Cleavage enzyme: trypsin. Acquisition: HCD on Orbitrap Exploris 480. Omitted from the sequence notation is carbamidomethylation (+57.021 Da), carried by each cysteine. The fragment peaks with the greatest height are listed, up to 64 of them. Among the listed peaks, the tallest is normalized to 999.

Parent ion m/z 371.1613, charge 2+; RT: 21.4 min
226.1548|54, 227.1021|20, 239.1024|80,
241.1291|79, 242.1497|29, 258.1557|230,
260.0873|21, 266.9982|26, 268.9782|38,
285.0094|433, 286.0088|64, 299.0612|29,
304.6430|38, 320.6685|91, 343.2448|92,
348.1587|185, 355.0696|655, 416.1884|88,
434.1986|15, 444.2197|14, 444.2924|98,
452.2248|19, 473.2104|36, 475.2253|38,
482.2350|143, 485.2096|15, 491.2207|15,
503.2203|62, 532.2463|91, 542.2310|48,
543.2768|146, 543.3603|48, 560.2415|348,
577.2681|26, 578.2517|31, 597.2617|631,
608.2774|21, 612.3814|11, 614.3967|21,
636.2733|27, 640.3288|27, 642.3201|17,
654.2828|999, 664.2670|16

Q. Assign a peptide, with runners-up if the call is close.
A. SGDRSGY
Estimated confidence: 0.99

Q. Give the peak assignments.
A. [(239.1024, "y2"), (260.0873, "b3"), (416.1884, "b4"), (475.2253, "a5"), (482.2350, "y4"), (485.2096, "b5-H2O"), (503.2203, "b5"), (532.2463, "a6"), (542.2310, "b6-H2O"), (560.2415, "b6"), (597.2617, "y5"), (636.2733, "y6-H2O"), (654.2828, "y6")]

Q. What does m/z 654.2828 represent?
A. Identity of m/z 654.2828: y6 - the last 6 residues (GDRSGY), charge 1+.